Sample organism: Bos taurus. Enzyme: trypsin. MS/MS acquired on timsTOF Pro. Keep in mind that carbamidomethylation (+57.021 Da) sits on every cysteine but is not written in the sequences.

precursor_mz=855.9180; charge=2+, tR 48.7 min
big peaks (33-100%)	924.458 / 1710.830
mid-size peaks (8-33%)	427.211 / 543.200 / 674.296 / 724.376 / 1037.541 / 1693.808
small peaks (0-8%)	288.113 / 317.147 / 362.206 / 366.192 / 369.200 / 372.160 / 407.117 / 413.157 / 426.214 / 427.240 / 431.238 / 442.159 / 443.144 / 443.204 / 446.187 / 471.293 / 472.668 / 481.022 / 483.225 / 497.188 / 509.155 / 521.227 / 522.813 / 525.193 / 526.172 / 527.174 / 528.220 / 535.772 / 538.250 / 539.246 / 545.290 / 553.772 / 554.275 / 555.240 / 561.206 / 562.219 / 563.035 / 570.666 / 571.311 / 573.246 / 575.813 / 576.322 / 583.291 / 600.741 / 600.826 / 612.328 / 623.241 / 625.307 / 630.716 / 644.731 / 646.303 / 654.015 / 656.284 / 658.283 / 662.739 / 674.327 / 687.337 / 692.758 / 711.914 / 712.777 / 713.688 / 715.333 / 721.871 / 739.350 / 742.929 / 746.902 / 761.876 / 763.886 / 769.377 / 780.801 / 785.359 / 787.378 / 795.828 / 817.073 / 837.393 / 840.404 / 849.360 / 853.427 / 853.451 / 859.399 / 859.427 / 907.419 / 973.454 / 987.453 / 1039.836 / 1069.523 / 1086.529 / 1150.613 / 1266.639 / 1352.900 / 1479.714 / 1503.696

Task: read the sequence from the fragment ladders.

Converting the precursor at m/z 855.9180 (2+) to neutral mass gives 1709.821 Da.

y series read C-terminus first; origin at water plus a proton (19.018):
y? 369.200: +350.182 = a stretch of undetermined residues
y? 426.214: +57.014 = G
y? 554.275: +128.061 = Q
y? 625.307: +71.032 = A
y? 724.376: +99.069 = V
y? 853.427: +129.051 = E
y? 924.458: +71.031 = A
y? 1037.541: +113.083 = L/I
y? 1150.613: +113.072 = L/I
Delta (MH+ - last y): 560.22 = a stretch of undetermined residues

b ladder, starting at 1.007 for a proton, read from the N-terminus:
b? 317.147: +316.140 = a gap consistent with C(+57.02) + R
b? 446.187: +129.040 = E
b? 561.206: +115.019 = D
b? 674.296: +113.090 = L/I
b? 787.378: +113.082 = L/I
b? 987.453: +200.075 = a gap consistent with A + E
b? 1086.529: +99.076 = V
b? 1479.714: +393.185 = a stretch of undetermined residues
From the end of the b ladder to the whole peptide (MH+, less water): 213.10 = a gap consistent with G + R, or N + V

Between the cleavages of b 1479.714 and y 369.200, by the precursor mass: 137.08 = H

So far the sequence reads {316.140}EDLLAEVAQGH{213.10}, with masses in place of the unread parts. Each L may be isoleucine.

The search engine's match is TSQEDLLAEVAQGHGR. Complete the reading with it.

316.140: TSQ, 316.138 by calculation
213.10: GR, 213.123 by calculation
Total: 1709.833 Da calculated, 1709.821 Da from the precursor.

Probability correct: 99%
Peak annotations:
ion	m/z
precursor	1710.830
y9	924.458
y10	1037.541
y7	724.376
b6	674.296
y8++	427.211
b5-H2O	543.200
y8	853.427
y14++	761.876
b6-H2O	656.284
y6	625.307
b7	787.378
y4	426.214
b4	446.187
b8-H2O	840.404
b10	1086.529
y5	554.275
b7-H2O	769.377
y11++	575.813
b5	561.206
y3	369.200
b10-NH3	1069.523
b3	317.147
y11	1150.613
b14	1479.714
b9	987.453
y9-NH3	907.419
a6	646.303